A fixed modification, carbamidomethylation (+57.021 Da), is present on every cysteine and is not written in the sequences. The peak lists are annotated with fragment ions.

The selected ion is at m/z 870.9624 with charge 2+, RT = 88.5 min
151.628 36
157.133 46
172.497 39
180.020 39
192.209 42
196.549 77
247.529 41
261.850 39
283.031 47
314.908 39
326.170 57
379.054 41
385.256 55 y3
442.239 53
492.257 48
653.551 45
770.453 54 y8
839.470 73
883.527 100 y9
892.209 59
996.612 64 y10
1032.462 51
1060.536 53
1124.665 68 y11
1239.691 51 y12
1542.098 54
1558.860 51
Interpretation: SSQAQDQIISGGLAPLR
Probability: 0.90
Formula: C73H125N23O26; Calculated mass: 1739.9166 Da; Matched intensity: 28%; Bond coverage: 6 of 16; Protein: Phosphoribosylformylglycinamidine synthase (PFAS, A0A671VX58); Position in protein: 1286-1302; Neutral mass: 1739.910 Da; Stretches of unproven order: S1-Q5, S10-A14, P15-R17

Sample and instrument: Organism: Sparus aurata. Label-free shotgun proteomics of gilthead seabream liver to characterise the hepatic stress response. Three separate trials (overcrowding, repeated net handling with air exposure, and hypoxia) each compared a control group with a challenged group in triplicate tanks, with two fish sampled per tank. Experimental condition: material: liver; trial: hypoxia; time: 48 h. The digesting enzyme was trypsin. Analysis was carried out on Q Exactive.